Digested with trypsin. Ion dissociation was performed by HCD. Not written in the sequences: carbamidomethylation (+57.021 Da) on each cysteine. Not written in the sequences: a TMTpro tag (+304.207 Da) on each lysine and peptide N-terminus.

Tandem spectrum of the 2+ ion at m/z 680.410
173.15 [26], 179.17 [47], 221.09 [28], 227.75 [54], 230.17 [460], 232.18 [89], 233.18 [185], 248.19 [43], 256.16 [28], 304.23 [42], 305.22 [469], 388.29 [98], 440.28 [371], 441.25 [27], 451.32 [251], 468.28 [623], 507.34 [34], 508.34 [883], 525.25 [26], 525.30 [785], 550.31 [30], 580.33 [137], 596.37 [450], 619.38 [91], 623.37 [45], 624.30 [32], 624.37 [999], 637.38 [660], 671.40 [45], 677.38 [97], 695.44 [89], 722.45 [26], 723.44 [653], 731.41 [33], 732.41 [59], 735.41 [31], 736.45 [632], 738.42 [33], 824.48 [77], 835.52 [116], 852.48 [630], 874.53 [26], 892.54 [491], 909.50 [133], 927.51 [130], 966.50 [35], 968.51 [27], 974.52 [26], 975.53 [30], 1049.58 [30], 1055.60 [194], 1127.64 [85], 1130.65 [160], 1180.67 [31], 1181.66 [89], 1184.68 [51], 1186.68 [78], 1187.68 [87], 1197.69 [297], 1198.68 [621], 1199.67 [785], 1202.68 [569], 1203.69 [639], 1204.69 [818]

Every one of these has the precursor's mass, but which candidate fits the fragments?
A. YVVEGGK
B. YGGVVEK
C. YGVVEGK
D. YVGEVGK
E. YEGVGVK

Option C: YGVVEGK. Matched b and y fragment ions: 6 for A, 6 for B, 12 for C, 8 for D and 4 for E.

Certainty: 0.99
Peak assignments: y1 (451.32), y2 (508.34), y3 (637.38), y4 (736.45), y5 (835.52), y6 (892.54), b1 (468.28), b2 (525.30), b3 (624.37), b4 (723.44), b5 (852.48), b6 (909.50), y3-H2O (619.38), y6-H2O (874.53), a1 (440.28), a3 (596.37), a4 (695.44), a5 (824.48), prec-H2O(2+) (671.40), int(GVV) (256.16), cleaved tag (305.22)